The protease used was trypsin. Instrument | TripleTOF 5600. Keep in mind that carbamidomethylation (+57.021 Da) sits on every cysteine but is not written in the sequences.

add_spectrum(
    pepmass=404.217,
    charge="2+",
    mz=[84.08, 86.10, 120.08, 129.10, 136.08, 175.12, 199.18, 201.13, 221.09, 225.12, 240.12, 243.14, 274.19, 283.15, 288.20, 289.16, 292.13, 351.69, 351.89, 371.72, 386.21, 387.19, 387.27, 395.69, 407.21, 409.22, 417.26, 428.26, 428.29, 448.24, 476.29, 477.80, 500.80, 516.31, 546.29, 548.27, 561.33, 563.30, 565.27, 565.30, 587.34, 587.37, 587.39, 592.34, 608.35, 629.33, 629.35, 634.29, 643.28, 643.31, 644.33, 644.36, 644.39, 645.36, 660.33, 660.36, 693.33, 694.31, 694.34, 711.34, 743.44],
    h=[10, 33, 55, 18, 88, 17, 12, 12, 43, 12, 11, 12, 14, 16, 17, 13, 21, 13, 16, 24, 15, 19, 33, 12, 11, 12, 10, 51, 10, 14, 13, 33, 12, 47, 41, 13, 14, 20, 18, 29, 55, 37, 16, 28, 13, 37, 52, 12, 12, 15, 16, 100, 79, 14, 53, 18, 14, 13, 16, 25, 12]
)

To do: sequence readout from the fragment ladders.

Converting the precursor at m/z 404.217 (2+) to neutral mass gives 806.419 Da.

From a start of water plus a proton (19.018), the y ions read from the C-terminal end:
y1 175.12: +156.10 = R
y2 274.19: +99.07 = V
y3 387.27: +113.08 = L/I
y4 516.31: +129.04 = E
y5 587.34: +71.03 = A
y6 644.36: +57.02 = G
What remains between the final y ion and the whole peptide (MH+)? 163.07 = Y

b ions: N-terminus first, starting mass one proton (1.007):
b2 221.09: +220.08 = a gap consistent with G + Y
b3 292.13: +71.04 = A

Matched peptide: YGAEIVR. Calculated mass: 806.429 Da. The mass differences alone cannot distinguish L from I.

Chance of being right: 90%
Fragment matches: 175.12 = y1; 221.09 = b2; 274.19 = y2; 292.13 = b3; 387.27 = y3; 516.31 = y4; 587.34 = y5; 644.36 = y6